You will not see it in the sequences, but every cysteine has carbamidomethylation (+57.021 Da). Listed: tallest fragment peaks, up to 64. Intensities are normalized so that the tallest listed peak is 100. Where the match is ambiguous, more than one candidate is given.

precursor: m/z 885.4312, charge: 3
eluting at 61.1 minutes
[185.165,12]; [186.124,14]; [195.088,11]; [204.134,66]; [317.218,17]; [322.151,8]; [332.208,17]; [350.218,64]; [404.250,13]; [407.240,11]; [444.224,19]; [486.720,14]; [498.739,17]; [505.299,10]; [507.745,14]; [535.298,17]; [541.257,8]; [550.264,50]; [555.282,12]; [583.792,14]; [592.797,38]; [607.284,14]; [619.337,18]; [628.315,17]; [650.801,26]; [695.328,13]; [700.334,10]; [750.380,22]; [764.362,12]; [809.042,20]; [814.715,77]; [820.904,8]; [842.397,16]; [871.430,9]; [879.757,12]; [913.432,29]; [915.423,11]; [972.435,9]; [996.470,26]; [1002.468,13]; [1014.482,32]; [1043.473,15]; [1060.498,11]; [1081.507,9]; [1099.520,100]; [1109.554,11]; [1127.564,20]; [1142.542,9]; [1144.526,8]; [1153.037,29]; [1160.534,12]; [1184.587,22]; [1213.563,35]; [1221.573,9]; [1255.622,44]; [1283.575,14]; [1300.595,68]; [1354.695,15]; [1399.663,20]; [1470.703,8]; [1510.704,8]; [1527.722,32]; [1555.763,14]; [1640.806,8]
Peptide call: LVHGQCFATIGAVSNPDHMNTSIGK
Estimated confidence: 0.50
Other contenders: LVHGQCFATLGAVSNPDHMNTSIGK (confidence 0.50)
The I/L forms fit the peaks equally well.
Observed mass: 2653.272 Da
Assigned peaks (best match):
| m/z | ion |
|---|---|
| 204.134 | y2 |
| 317.218 | y3 |
| 404.250 | y4 |
| 505.299 | y5 |
| 619.337 | y6 |
| 750.380 | y7 |
| 444.224 | y8++ |
| 1002.468 | y9 |
| 1099.520 | y10 |
| 550.264 | y10++ |
| 1213.563 | y11 |
| 607.284 | y11++ |
| 1300.595 | y12 |
| 650.801 | y12++ |
| 1399.663 | y13 |
| 700.334 | y13++ |
| 1470.703 | y14 |
| 1527.722 | y15 |
| 764.362 | y15++ |
| 1640.806 | y16 |
| 820.904 | y16++ |
| 871.430 | y17++ |
| 1060.498 | y20++ |
| 1153.037 | y22++ |
| 1221.573 | y23++ |
| 814.715 | y23+++ |
| 350.218 | b3 |
| 407.240 | b4 |
| 535.298 | b5 |
| 695.328 | b6 |
| 842.397 | b7 |
| 913.432 | b8 |
| 1014.482 | b9 |
| 507.745 | b9++ |
| 1127.564 | b10 |
| 1184.587 | b11 |
| 592.797 | b11++ |
| 1255.622 | b12 |
| 628.315 | b12++ |
| 1354.695 | b13 |
| 1555.763 | b15 |
| 186.124 | y2-H2O |
| 1081.507 | y10-H2O |
| 541.257 | y10-H2O++ |
| 1283.575 | y12-NH3 |
| 1510.704 | y15-NH3 |
| 1144.526 | y22-NH3++ |
| 332.208 | b3-H2O |
| 996.470 | b9-H2O |
| 498.739 | b9-H2O++ |
| 1109.554 | b10-H2O |
| 555.282 | b10-H2O++ |
| 583.792 | b11-H2O++ |
| 1160.534 | b22-H2O++ |
| 185.165 | a2 |
| 879.757 | parent-NH3+++ |
| 195.088 | HG internal |

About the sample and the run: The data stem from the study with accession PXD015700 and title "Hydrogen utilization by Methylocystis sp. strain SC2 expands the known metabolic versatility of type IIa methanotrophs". Sample: Methylocystis hydrogenophila. The proteins were cleaved with trypsin. Recorded on Q Exactive.